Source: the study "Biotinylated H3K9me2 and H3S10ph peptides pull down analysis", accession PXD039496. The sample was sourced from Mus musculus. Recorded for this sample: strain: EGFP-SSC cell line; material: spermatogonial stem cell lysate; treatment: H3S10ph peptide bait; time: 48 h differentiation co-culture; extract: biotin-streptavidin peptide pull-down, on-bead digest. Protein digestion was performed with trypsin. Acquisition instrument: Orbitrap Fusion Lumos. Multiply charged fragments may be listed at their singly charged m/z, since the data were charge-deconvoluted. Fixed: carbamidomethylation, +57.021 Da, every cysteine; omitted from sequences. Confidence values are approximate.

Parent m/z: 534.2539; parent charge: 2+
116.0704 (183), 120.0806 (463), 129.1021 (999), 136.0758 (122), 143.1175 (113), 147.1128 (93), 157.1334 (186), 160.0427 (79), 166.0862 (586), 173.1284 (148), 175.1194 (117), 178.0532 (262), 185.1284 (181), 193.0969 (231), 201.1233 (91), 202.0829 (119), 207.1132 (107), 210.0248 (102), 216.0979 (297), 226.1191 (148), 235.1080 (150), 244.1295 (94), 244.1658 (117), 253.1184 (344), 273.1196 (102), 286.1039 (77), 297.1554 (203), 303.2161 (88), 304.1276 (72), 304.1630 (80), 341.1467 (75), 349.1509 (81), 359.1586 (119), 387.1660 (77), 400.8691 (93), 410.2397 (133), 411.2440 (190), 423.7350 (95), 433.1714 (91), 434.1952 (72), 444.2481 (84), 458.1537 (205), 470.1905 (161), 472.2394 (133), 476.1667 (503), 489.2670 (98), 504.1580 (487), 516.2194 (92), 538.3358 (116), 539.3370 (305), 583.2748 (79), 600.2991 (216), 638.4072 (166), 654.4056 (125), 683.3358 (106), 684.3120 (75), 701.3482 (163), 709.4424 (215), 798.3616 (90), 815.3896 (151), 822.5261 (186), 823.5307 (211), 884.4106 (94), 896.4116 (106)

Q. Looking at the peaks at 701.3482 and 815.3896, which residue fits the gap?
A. gap=114.0414; residue=asparagine (N); residue mass=114.0429

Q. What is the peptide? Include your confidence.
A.
- KDDLQTNSF: very high

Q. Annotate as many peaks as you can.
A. 120.0806: F immonium | 166.0862: y1 | 226.1191: b2-H2O | 235.1080: y2-H2O | 244.1295: b2 | 253.1184: y2 | 341.1467: b3-H2O | 349.1509: y3-H2O | 359.1586: b3 | 444.2481: a4 | 472.2394: b4 | 583.2748: b5-NH3 | 600.2991: b5 | 683.3358: b6-H2O | 701.3482: b6 | 798.3616: b7-NH3 | 815.3896: b7 | 884.4106: b8-H2O